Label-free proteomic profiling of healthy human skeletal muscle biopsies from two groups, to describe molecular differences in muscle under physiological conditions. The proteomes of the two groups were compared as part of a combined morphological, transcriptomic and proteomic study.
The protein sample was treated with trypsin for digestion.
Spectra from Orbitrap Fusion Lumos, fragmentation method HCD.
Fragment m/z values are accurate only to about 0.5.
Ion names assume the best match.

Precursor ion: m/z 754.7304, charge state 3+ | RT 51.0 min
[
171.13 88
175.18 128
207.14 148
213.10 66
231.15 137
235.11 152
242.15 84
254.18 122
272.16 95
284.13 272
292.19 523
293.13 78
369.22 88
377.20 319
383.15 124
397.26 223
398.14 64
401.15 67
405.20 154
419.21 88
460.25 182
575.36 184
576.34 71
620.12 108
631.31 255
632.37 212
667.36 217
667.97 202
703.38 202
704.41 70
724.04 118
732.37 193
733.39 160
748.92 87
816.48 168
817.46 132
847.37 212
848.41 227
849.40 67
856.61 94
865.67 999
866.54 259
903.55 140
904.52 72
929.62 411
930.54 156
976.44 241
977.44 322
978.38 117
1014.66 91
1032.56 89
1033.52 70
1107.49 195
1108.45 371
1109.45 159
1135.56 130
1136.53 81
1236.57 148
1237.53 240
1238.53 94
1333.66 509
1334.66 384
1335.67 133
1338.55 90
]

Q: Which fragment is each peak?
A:
- y1, 175.18
- y4, 460.25
- y5, 575.36
- y6, 703.38
- y8, 903.55
- y9, 1032.56
- y10, 1135.56
- y11, 1236.57
- y12, 1333.66
- y12²⁺, 667.36
- y16²⁺, 865.67
- y17³⁺, 620.12
- y19²⁺, 1014.66
- b2, 235.11
- b3, 292.19
- b4, 405.20
- y16-H2O²⁺, 856.61
- a2, 207.14
- a4, 377.20
- y13²⁺ or b14²⁺, 724.04
- y7 or b8, 816.48
- y17²⁺ or b9, 929.62
- parent-H2O³⁺, 748.92
- y5 13C, 576.34
- y6 13C, 704.41
- y8 13C, 904.52
- y9 13C, 1033.52
- y10 13C, 1136.53
- y12 13C, 1334.66

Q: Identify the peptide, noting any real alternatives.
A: YAGLKPGELPTCESLKDTIAR (confidence 99%)

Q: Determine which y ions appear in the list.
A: y1, y4, y5, y6, y8, y9, y10, y11, y12, y16, y17 and y19.

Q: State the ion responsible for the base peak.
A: Peak at m/z 865.67, assigned y16²⁺: the last 16 residues (PGELPTCESLKDTIAR), charge 2+.

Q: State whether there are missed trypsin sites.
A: 1 found, after K16.

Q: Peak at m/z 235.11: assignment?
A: m/z 235.11 = b2; the first 2 residues (YA), charge 1+.